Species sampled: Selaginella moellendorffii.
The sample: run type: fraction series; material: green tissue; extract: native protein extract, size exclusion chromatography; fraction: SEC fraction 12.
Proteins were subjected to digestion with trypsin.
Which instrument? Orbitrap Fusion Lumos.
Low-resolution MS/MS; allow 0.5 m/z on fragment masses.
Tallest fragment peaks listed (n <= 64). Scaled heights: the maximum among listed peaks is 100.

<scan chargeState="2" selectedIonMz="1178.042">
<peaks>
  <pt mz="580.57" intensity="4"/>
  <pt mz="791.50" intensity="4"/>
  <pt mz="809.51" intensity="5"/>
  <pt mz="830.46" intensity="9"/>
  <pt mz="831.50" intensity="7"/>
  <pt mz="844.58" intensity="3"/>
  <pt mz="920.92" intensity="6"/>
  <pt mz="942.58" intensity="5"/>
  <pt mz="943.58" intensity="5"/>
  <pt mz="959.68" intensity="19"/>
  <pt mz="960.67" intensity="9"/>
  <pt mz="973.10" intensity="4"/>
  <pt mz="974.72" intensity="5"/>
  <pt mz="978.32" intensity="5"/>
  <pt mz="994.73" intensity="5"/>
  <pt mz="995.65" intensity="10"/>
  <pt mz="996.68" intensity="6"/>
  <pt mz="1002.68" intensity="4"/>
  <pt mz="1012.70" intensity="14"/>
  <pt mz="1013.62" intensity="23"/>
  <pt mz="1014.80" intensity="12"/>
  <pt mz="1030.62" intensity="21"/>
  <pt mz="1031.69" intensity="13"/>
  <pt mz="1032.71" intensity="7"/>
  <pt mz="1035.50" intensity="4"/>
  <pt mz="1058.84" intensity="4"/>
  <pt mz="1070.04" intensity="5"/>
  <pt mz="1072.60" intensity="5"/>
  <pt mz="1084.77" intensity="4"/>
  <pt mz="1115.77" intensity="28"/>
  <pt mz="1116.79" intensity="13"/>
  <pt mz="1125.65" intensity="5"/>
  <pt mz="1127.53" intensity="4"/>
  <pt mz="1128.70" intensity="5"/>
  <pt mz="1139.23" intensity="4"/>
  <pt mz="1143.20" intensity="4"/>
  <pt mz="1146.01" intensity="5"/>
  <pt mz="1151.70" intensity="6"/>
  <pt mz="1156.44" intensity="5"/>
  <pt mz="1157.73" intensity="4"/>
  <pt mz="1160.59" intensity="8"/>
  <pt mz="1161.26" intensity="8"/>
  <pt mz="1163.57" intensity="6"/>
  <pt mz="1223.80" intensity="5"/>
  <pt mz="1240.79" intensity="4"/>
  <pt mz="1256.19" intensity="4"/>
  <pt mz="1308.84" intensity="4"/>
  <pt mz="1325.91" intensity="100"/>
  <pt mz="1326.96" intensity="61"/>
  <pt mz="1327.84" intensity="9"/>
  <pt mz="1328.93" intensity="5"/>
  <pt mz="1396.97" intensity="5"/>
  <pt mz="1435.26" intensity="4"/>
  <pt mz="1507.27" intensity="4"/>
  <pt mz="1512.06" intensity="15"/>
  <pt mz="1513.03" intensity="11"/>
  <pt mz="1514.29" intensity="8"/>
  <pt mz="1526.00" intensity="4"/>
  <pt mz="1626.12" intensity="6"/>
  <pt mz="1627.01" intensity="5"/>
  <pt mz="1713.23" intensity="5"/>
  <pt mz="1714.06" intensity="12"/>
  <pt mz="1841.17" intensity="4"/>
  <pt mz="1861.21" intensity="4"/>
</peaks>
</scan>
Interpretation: FFGGSFSNWPIGVESYEFER
Est. probability: 99%
Chemical formula: C112H147N25O32
Calculated monoisotopic mass: 2354.0644 Da
Intensity explained: 66%
Bond coverage: 9 of 19
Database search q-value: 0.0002
Source protein: Amine oxidase domain-containing protein (SELMODRAFT_446650, D8ST96)
Order not fixed by the main ion series: F1-S7, S15-Y16, E17-R20
Assigned peaks: 1325.91 y11, 1326.96 y11 iso1, 1115.77 y9, 1013.62 b9-NH3, 1030.62 b9, 959.68 y7, 1512.06 y12, 1012.70 b9-H2O, 1116.79 y9 iso1, 1031.69 b9 iso1, 1014.80 b9-NH3 iso1, 1513.03 y12 iso1, 960.67 y7 iso1, 830.46 y6, 1626.12 y13, 1223.80 b11-NH3, 1396.97 b13, 1627.01 y13 iso1, 942.58 y7-NH3, 1526.00 b14, 580.57 y4, 1127.53 b10, 1308.84 y11-NH3, 1240.79 b11, 1058.84 y8, 844.58 b8